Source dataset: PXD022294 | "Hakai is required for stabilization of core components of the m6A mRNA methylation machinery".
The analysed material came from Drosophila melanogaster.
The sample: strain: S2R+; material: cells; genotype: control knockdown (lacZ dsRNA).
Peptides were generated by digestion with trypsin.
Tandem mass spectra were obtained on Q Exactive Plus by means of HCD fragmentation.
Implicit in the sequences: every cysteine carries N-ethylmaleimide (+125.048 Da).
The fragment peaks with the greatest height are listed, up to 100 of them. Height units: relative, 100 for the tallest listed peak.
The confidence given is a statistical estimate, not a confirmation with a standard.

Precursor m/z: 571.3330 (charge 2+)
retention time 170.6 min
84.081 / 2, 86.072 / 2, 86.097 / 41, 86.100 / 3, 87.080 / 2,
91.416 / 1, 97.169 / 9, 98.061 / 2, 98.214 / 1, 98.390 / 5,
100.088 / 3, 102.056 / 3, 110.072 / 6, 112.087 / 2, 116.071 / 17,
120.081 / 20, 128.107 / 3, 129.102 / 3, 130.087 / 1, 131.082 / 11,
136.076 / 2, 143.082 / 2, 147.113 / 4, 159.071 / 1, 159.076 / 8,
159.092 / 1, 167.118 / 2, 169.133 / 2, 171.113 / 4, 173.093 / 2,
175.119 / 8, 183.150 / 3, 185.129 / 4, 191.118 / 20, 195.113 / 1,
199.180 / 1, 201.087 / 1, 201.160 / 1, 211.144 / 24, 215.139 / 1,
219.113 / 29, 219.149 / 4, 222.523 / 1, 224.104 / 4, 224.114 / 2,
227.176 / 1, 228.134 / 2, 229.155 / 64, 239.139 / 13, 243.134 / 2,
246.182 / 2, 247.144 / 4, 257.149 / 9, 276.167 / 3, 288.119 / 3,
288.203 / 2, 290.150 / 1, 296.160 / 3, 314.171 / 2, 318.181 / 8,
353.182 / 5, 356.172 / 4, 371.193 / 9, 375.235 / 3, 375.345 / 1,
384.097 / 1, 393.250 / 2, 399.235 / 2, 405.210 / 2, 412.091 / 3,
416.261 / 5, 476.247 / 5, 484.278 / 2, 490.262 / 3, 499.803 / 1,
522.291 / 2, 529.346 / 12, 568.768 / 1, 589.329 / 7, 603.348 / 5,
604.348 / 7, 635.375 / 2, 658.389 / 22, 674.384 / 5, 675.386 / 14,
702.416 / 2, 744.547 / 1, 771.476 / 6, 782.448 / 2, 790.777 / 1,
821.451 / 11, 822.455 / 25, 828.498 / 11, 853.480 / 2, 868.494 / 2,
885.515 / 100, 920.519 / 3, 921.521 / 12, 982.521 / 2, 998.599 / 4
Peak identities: {"86.097": "immonium L/I", "102.056": "immonium E", "112.087": "immonium R-NH3", "116.071": "a1", "171.113": "internal LG", "175.119": "y1", "215.139": "internal LE-CO", "228.134": "internal LGG", "229.155": "a2", "239.139": "b2-H2O", "243.134": "internal LE", "257.149": "b2", "288.203": "y2", "296.160": "b3-H2O", "314.171": "b3", "353.182": "b4-H2O", "371.193": "b4", "399.235": "y3-NH3", "416.261": "y3", "484.278": "b5", "499.803": "y9²⁺", "529.346": "y4", "658.389": "y5", "771.476": "y6", "828.498": "y7", "868.494": "y8-NH3", "885.515": "y8", "998.599": "y9"}
Proposed peptide: (+42.01)-TLGGLEIQLR [85%]; or something else [15%]
Modified residues: acetylation on the N-terminus
Molecular formula: C50H88N14O16
Mass error: +1.0 ppm
Explained intensity: 50%
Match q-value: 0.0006
Measured neutral mass: 1140.651 Da